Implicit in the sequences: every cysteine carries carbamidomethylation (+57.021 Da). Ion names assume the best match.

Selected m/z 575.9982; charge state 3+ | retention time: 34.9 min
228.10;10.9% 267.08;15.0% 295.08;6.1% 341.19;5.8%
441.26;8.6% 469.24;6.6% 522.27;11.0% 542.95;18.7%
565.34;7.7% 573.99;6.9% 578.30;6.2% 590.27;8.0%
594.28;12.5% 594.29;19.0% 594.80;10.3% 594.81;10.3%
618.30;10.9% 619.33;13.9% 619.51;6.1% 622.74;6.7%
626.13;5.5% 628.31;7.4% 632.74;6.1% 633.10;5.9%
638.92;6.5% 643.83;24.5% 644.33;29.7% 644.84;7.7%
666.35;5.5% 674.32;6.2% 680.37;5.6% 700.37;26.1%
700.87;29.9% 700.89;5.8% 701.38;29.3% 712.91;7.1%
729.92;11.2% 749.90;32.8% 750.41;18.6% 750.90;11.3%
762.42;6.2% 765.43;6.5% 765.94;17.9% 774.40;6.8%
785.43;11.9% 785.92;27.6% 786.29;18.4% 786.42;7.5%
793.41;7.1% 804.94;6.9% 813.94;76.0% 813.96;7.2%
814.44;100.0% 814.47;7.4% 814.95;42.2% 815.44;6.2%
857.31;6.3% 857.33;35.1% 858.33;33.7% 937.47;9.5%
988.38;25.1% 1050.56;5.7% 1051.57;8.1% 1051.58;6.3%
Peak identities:
y5: 618.30
y6 +R: 774.40
y7 +Y: 937.47
y7++: 469.24
y8 +L: 1050.56
y10++ +VH: 644.33
y11++ +L: 700.87
y12++ +V: 749.90
y13++ +A: 785.92
y14++ +G: 814.44
b3 +VGA: 228.10
y9++ or b11-H2O++: 594.28
Likeliest peptide: VGAVLVHLYRPWSTK (highly likely)
Elemental formula: C82H128N22O19
Mass error: +0.1 ppm
Share of listed intensity explained: 29%
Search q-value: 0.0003
Neutral mass: 1724.973 Da
Residues the ladder does not order: V6-H7, P11-K15

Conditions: Organism(s): Euglena gracilis. The sample: strain: NIES-48; material: cells; treatment: aerobic; medium: nitrogen-free modified Cramer-Myers medium pH 3.5; extract: K-epsilon-GG ubiquitin remnant peptide enrichment; method: timsTOF HT, 60 min gradient, DDA. The proteins had been digested by trypsin. The fragment scans are low resolution (about ±0.5 m/z).